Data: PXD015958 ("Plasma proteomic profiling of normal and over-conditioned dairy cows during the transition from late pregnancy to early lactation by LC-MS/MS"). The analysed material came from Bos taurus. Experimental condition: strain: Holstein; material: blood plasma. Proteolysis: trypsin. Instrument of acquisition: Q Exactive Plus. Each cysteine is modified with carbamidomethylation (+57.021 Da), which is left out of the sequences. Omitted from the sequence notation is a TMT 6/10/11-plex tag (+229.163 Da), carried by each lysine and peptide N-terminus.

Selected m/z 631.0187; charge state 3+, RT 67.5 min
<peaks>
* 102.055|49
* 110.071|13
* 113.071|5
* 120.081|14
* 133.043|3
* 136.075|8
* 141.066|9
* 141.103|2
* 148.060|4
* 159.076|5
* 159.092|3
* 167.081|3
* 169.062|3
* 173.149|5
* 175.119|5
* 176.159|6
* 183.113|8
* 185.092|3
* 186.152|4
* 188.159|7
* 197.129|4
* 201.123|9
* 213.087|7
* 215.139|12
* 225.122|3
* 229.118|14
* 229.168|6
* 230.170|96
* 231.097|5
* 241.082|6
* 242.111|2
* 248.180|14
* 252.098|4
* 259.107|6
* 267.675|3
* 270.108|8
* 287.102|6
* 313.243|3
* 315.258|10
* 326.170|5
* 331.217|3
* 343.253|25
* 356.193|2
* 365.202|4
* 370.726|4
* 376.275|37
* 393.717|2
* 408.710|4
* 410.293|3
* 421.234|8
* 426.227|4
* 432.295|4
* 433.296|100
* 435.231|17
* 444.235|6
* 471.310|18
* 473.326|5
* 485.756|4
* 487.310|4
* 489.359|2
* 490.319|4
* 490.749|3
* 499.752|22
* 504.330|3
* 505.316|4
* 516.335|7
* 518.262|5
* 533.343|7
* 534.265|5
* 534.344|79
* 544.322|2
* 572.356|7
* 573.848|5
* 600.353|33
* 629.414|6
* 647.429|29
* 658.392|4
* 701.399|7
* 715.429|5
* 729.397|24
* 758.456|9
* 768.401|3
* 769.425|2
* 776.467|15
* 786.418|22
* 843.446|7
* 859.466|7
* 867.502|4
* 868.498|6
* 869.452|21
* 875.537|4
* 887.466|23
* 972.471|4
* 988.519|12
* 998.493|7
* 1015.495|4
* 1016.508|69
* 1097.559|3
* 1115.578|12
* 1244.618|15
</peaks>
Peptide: IQEEGTEVELTGK (almost certain)
Elemental formula: C76[13C]8H141N17[15N]2O29
Monoisotopic mass: 1890.0352 Da
Error: -0.5 ppm
Matched intensity: 71%
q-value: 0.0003
Precursor neutral mass: 1890.034 Da
Order not shown by the fragments: none
Peak identities:
y1: 376.275
y2: 433.296
y3: 534.344
y3^2+: 267.675
y4: 647.429
y5: 776.467
y6: 875.537
b1: 343.253
b2: 471.310
b3: 600.353
b4: 729.397
b5: 786.418
b6: 887.466
b7: 1016.508
b8: 1115.578
b9: 1244.618
y3-H2O: 516.335
y4-H2O: 629.414
y5-H2O: 758.456
b5-H2O: 768.401
b6-H2O: 869.452
b7-H2O: 998.493
b8-H2O: 1097.559
a1: 315.258
a3: 572.356
a4: 701.399
a6: 859.466
a7: 988.519
internal-GT-H2O: 141.066
internal-GT: 159.076
internal-LT-H2O: 197.129
internal-EV-CO: 201.123
internal-TE-H2O: 213.087
internal-LT: 215.139
internal-EV: 229.118
internal-TE: 231.097
E immonium: 102.055
tag ion: 230.170